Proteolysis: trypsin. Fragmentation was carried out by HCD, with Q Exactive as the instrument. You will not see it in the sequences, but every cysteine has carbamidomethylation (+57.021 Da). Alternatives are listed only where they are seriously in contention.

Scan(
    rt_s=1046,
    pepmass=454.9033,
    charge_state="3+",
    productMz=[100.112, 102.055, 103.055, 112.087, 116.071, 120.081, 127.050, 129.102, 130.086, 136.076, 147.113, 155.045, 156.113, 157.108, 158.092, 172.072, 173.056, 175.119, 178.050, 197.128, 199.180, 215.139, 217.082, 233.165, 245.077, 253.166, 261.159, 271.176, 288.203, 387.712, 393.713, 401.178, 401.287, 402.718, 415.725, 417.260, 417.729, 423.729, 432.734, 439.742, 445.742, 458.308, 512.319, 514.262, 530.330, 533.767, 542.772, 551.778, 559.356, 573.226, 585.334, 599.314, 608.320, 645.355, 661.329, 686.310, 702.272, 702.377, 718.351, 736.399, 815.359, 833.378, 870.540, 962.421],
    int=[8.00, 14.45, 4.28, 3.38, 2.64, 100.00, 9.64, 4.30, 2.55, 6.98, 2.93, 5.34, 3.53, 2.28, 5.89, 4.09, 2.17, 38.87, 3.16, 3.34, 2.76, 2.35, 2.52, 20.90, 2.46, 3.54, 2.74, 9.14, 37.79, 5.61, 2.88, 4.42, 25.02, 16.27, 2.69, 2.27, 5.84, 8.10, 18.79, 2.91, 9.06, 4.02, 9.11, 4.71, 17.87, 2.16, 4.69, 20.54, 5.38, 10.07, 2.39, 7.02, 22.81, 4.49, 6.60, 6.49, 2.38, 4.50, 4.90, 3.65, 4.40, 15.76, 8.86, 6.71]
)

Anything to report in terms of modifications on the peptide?
None.

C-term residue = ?
R = arginine.

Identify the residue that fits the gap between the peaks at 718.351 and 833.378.
Gap 115.027: aspartate (D), residue mass 115.027.

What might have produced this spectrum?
{"FIREDGDEILR": "probable"}

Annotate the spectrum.
- 102.055: E immonium
- 112.087: R-17 immonium
- 120.081: F immonium
- 157.108: y1-18
- 158.092: y1-17
- 173.056: internal DG
- 175.119: y1
- 217.082: internal ED-28
- 233.165: a2
- 245.077: internal ED
- 261.159: b2
- 271.176: y2-17
- 288.203: y2
- 401.178: internal RED
- 401.287: y3
- 417.260: b3
- 512.319: y4-18
- 514.262: internal IRED
- 530.330: y4
- 542.772: y9-18^2+
- 551.778: y9^2+
- 599.314: y10-18^2+
- 608.320: y10^2+
- 645.355: y5
- 661.329: b5
- 702.377: y6
- 718.351: b6
- 833.378: b7
- 962.421: b8

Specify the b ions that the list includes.
b2, b3, b5, b6, b7 and b8.

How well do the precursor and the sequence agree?
-4.3 ppm, based on a calculated m/z of 454.9053.

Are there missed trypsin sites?
1: after R3.